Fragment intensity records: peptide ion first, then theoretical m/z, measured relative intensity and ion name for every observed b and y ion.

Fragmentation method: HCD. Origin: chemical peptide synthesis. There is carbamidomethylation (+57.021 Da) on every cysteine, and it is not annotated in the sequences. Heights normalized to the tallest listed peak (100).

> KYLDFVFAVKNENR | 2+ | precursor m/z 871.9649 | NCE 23
977.516: 100 [y8+]
807.917: 99 [y13++]
1223.653: 74 [y10+]
726.386: 65 [y12++]
520.277: 63 [b4+]
660.342: 54 [y5+]
766.413: 50 [b6+]
289.162: 44 [y2+]
830.448: 40 [y7+]
1076.585: 37 [y9+]
1083.587: 36 [b9+]
759.411: 32 [y6+]
532.247: 31 [y4+]
667.345: 27 [b5+]
1454.768: 25 [b12+]
984.519: 24 [b8+]
1338.680: 24 [y11+]
405.250: 24 [b3+]
913.482: 24 [b7+]
1211.682: 15 [b10+]
175.119: 12 [y1+]
612.330: 12 [y10++]
292.166: 11 [b2+]
1451.764: 11 [y12+]

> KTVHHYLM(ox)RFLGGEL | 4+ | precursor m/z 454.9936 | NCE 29
132.102: 100 [y1+]
519.610: 56 [b13+++]
778.911: 47 [b13++]
562.624: 34 [b14+++]
500.603: 18 [b12+++]
466.277: 17 [b4+]
665.348: 14 [b10++]
443.901: 11 [b10+++]
383.703: 10 [b6++]
302.172: 9 [b5++]
603.336: 9 [b5+]
440.245: 6 [b7++]
766.399: 6 [b6+]
481.596: 5 [b11+++]
375.187: 5 [y4+]
526.284: 5 [y9++]
563.624: 5 [y14+++]
750.401: 4 [b12++]
591.814: 4 [b9++]

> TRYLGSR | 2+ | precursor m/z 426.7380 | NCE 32
175.119: 100 [y1+]
595.320: 65 [y5+]
432.257: 31 [y4+]
534.303: 13 [b4+]
319.172: 11 [y3+]
376.214: 9 [y6++]

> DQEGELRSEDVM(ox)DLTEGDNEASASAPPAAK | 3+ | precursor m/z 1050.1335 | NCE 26
483.293: 100 [y5+]
799.431: 27 [y9+]
870.468: 25 [y10+]
1285.602: 19 [y14+]
760.812: 19 [b13++]
641.362: 19 [y7+]
1044.459: 16 [b9+]
554.330: 14 [y6+]
1258.555: 14 [b11+]
712.399: 13 [y8+]
386.240: 10 [y4+]
244.093: 10 [b2+]
867.878: 9 [b15++]
1414.645: 9 [y15+]
1139.966: 9 [b20++]
817.354: 9 [b14++]
1113.553: 8 [y12+]
1405.590: 8 [b12+]
999.511: 8 [y11+]
1515.692: 8 [y16+]
1633.701: 8 [b14+]
1159.486: 7 [b10+]
1228.580: 7 [y13+]
828.385: 6 [b7+]
1520.617: 5 [b13+]
1734.749: 5 [b15+]
218.150: 5 [y2+]
703.299: 5 [b12++]
1018.423: 4 [b18++]
373.135: 4 [b3+]
1175.485: 3 [b21++]
758.350: 3 [y16++]
559.199: 3 [b5+]
1863.791: 3 [b16+]
1075.445: 3 [b19++]
147.113: 3 [y1+]
672.284: 3 [b6+]
932.399: 3 [b16++]
915.417: 2 [b8+]
1295.600: 2 [y25++]
960.910: 2 [b17++]
1333.554: 1 [b25++]
707.826: 1 [y15++]
580.247: 1 [b10++]